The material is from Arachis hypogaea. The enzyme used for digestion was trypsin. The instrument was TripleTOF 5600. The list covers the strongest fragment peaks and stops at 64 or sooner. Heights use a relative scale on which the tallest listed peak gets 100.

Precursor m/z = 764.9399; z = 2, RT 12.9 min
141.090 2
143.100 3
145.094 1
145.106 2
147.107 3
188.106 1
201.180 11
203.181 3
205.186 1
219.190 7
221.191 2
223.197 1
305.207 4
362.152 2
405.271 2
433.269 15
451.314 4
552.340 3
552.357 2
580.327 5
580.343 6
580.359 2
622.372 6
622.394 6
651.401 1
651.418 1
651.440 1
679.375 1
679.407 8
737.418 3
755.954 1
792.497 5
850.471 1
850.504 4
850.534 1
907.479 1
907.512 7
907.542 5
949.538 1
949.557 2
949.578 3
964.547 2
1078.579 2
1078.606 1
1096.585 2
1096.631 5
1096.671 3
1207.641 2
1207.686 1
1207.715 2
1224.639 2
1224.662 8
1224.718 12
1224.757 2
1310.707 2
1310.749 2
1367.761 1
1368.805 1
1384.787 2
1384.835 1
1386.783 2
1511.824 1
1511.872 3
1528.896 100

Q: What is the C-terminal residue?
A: K, that is, lysine.

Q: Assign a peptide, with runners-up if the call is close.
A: (+304.21)-QFVIDGNK(+304.21) - 0.99

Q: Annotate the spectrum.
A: p 1528.90, b1 433.27, b3 679.41, b5 907.51, b2 580.34, y3 622.37, b4 792.50, y7 1096.63, y5 850.50, y1 451.31, y4 737.42, a2 552.34, b7 1078.58, a1 405.27, y6 949.56, b6 964.55, y7-18 1078.61, a3 651.42, p-18^2 755.95

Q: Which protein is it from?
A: ERBB-3 BINDING PROTEIN 1 (Ahy_B04g071034, A0A444ZJQ9), residues 190 to 197; it is shared, with other genes numbering 2.